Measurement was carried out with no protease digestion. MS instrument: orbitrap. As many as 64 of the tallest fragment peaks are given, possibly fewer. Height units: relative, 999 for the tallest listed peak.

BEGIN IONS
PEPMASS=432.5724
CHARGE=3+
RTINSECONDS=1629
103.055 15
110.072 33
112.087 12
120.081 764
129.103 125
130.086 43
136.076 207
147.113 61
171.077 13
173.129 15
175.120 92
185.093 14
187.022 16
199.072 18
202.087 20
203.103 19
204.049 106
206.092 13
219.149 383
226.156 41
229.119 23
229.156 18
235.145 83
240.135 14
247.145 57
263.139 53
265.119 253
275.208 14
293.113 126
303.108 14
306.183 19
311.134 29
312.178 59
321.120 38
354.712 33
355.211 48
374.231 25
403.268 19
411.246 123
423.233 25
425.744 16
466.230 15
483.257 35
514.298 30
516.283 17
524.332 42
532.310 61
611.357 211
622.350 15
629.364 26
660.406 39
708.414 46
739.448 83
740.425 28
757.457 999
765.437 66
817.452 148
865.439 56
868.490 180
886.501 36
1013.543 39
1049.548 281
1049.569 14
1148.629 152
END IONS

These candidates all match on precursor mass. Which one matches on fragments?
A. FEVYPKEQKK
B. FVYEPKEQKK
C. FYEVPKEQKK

Candidate B. Matched b and y fragment ions: 7 for A, 10 for B and 8 for C.

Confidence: almost certain
Annotation:
- y1+, 147.113
- y2+, 275.208
- y3+, 403.268
- y4+, 532.310
- y5+, 660.406
- y6+, 757.457
- y7+, 886.501
- y8+, 1049.569
- y9+, 1148.629
- b2+, 247.145
- y1-H2O+, 129.103
- y1-NH3+, 130.086
- y4-H2O+, 514.298
- y6-H2O+, 739.448
- y6-NH3+, 740.425
- y7-H2O+, 868.490
- y8-H2O++, 516.283
- a2+, 219.149
- internal PK, 226.156
- internal VY-CO, 235.145
- internal VY, 263.139
- internal YE-CO, 265.119
- internal YE, 293.113
- internal PKEQ, 483.257
- internal PKEQK, 611.357
- imm. F, 120.081
- imm. Y, 136.076